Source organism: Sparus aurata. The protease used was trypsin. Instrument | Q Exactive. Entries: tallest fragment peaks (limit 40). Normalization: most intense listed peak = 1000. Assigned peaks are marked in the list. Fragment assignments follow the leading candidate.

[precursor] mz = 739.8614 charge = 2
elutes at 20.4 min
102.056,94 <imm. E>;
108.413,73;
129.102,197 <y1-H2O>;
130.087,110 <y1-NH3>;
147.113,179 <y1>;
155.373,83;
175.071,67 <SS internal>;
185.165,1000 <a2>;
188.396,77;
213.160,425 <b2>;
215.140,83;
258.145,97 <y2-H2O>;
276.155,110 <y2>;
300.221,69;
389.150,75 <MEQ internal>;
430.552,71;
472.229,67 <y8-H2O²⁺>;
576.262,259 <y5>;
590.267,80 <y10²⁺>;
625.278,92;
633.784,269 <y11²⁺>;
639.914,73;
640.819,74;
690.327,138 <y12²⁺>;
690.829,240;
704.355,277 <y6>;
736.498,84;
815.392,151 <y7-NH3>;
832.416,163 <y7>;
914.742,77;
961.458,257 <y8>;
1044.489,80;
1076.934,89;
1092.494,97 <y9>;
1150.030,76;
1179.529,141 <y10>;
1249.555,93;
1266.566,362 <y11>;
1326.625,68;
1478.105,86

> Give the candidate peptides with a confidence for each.
VLSSMEQKADNEK (prob. 99%)

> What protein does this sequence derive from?
14-3-3 domain-containing protein (ywhaz, A0A671TNW1), residues 63 to 75.

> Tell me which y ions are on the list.
y1, y2, y5, y6, y7, y8, y9, y10, y11 and y12.

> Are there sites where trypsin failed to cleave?
Cleavage did not occur after K8; the total is 1.